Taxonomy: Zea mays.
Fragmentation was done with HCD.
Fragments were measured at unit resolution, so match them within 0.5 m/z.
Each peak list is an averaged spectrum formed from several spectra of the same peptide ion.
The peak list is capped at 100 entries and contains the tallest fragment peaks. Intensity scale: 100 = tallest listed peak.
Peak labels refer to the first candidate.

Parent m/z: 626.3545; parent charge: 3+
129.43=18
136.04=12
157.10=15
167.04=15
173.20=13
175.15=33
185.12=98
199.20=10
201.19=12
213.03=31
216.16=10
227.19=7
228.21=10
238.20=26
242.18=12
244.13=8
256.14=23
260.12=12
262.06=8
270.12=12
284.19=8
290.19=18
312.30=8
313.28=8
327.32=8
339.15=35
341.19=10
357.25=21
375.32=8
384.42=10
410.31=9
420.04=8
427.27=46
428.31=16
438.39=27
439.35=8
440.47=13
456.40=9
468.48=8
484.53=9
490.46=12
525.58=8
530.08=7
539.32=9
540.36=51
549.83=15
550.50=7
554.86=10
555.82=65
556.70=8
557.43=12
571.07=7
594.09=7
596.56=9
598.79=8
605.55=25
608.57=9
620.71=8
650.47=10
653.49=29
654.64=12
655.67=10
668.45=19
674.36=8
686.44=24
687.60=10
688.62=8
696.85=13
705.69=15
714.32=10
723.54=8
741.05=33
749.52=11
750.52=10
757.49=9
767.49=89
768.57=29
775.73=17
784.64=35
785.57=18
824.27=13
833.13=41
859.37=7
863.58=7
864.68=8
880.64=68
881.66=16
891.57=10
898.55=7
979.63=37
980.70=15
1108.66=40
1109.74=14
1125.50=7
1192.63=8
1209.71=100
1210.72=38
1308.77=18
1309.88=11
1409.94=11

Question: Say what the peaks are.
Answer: 175.15 y1, 185.12 a2, 290.19 y2, 384.42 y6++, 427.27 y3, 428.31 y3 iso1, 468.48 b5, 490.46 y8++ or b10-H2O++, 540.36 y4, 554.86 y9++, 555.82 b11++ or y15+++, 596.56 y10-H2O++, 605.55 y10++, 620.71 p-H2O+++, 650.47 b7-H2O, 653.49 y5, 654.64 y5 iso1, 668.45 b7, 705.69 y12++, 741.05 y13++, 767.49 y6, 768.57 y6 iso1, 784.64 y14++, 833.13 y15++, 863.58 y7-NH3, 880.64 y7, 881.66 y7 iso1, 898.55 b9, 979.63 y8, 980.70 y8 iso1, 1108.66 y9, 1109.74 y9 iso1, 1192.63 y10-NH3, 1209.71 y10, 1210.72 y10 iso1, 1308.77 y11, 1309.88 y11 iso1, 1409.94 y12

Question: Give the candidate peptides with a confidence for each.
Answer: VLPSATVTEVLNLLHDR [99%]

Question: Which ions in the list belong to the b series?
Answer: b5, b7 and b9.

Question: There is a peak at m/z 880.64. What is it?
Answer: m/z 880.64, ion y7, the last 7 residues (LNLLHDR), charge 1+.